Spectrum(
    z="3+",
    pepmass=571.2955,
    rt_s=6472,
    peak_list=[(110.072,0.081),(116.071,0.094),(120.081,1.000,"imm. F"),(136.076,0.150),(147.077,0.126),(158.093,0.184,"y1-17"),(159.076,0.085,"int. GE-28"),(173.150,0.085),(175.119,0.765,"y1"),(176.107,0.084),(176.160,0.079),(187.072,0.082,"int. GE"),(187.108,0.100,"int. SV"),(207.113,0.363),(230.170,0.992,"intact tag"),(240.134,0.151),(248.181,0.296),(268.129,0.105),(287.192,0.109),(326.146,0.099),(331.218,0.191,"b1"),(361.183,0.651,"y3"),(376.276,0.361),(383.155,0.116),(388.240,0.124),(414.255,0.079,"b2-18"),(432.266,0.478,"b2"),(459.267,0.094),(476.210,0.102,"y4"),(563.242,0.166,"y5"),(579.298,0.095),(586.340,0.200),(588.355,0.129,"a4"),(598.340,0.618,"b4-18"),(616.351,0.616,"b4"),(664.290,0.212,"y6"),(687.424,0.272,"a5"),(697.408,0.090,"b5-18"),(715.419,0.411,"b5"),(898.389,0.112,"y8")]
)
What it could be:
  (tmt)-TTPSVVSFTSDGER 99%
Chemical formula: C70[13C]4H119N18[15N]O27
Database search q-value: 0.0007
Taxon: Emiliania huxleyi
Precursor neutral mass: 1710.865 Da

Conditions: This one is from Emiliania huxleyi. For digestion, trypsin was used. Spectra from Q Exactive HF, fragmentation method HCD.